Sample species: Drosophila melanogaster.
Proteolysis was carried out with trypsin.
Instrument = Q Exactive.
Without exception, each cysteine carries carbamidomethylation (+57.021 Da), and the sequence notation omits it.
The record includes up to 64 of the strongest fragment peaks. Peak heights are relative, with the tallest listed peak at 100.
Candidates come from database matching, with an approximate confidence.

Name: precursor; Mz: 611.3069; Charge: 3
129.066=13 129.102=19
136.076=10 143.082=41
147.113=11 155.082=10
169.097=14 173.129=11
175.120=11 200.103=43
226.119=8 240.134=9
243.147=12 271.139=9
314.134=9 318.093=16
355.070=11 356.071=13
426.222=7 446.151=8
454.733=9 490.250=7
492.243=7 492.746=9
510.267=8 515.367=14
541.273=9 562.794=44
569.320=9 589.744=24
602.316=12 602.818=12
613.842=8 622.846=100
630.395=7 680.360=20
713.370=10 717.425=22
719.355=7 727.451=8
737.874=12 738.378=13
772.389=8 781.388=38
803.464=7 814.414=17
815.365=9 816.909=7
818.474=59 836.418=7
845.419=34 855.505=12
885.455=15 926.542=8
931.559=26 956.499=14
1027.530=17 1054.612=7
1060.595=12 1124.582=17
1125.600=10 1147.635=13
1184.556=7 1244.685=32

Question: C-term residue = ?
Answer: Lysine, symbol K.

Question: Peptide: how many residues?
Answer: It contains 18 residues.

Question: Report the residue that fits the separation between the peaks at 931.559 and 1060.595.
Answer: Spacing 129.036 -> glutamate (E), residue mass 129.043.

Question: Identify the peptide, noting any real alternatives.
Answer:
1. AAGASDDPSEITSDVLRK (prob. 99%)

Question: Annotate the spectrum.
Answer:
AG internal	129.066
y1-18	129.102
b2	143.082
y1	147.113
b3	200.103
a4	243.147
b4	271.139
PSE internal	314.134
SDD internal	318.093
y4	515.367
y11-18^2	613.842
y11^2	622.846
y5	630.395
y12^2	680.360
y6	717.425
y13^2	737.874
y13^2 isotope	738.378
y14-18^2	772.389
y14^2	781.388
y15^2	816.909
y7	818.474
y16-18^2	836.418
y16^2	845.419
y8	931.559
y9	1060.595
y10	1147.635
y11	1244.685